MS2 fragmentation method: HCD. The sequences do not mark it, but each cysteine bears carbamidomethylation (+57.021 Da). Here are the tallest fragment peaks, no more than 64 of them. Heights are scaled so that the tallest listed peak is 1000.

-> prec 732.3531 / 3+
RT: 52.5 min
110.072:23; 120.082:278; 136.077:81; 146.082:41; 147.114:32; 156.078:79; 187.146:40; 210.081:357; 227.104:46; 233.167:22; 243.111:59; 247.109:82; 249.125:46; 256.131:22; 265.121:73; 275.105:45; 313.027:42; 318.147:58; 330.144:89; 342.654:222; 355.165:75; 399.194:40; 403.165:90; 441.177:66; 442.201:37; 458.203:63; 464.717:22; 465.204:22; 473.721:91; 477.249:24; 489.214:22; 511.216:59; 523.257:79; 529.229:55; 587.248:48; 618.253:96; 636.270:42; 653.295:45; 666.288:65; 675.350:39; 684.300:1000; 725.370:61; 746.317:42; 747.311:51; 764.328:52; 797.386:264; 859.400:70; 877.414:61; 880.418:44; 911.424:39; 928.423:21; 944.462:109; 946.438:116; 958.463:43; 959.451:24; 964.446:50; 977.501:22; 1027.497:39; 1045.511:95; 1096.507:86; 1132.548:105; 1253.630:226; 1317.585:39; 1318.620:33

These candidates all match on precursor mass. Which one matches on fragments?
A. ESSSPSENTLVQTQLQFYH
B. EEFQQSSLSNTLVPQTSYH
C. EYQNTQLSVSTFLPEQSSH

Option: C; peptide: EYQNTQLSVSTFLPEQSSH.

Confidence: very strong
What each peak is:
y1	156.08
y2	243.11
y3	330.14
y4	458.20
y5	587.25
y6	684.30
y6++	342.65
y7	797.39
y7++	399.19
y8	944.46
y9	1045.51
y9++	523.26
y10	1132.55
b5	636.27
b6	764.33
b7	877.41
b8	964.45
y4-NH3	441.18
y6-H2O	666.29
y9-H2O	1027.50
b2-H2O	275.11
b3-H2O	403.17
b5-H2O	618.25
b6-H2O	746.32
b7-H2O	859.40
b8-H2O	946.44
a2	265.12
PE internal	227.10
TF internal	249.13
PEQ internal	355.17
PEQS internal	442.20
PEQSS internal	529.23
imm H	110.07
imm F	120.08
imm Y	136.08